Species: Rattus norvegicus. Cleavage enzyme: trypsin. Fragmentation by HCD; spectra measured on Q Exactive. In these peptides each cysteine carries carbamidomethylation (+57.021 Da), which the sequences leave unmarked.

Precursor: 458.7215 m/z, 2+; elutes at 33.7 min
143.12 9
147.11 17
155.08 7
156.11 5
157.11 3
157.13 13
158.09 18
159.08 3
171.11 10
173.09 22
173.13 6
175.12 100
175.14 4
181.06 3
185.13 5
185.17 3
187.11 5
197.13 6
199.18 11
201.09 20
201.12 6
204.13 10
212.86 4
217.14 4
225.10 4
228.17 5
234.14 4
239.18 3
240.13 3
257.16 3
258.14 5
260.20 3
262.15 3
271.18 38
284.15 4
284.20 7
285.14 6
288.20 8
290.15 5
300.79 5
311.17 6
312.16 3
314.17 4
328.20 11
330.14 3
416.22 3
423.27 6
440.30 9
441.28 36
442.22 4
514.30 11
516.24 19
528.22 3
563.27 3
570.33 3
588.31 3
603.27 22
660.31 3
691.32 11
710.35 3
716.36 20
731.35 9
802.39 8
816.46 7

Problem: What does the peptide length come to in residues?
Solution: 8 residues in total.

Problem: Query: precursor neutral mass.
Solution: Computed: 915.428 Da. Method: (m/z − 1.00728) × 2.

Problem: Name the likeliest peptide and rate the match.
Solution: AELSPEDR
How sure: 0.98

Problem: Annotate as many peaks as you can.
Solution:
| m/z | ion |
|---|---|
| 175.12 | y1 |
| 290.15 | y2 |
| 516.24 | y4 |
| 603.27 | y5 |
| 716.36 | y6 |
| 201.09 | b2 |
| 314.17 | b3 |
| 157.11 | y1-H2O |
| 158.09 | y1-NH3 |
| 173.09 | a2 |

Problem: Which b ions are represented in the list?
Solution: b2 and b3.

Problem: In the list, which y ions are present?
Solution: y1, y2, y4, y5 and y6.

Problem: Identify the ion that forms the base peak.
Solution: At m/z 175.12 the ion is y1, which denotes the last residue (R), charge 1+.

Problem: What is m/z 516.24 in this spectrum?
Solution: Peak m/z 516.24 -> y4: the last 4 residues (PEDR), charge 1+.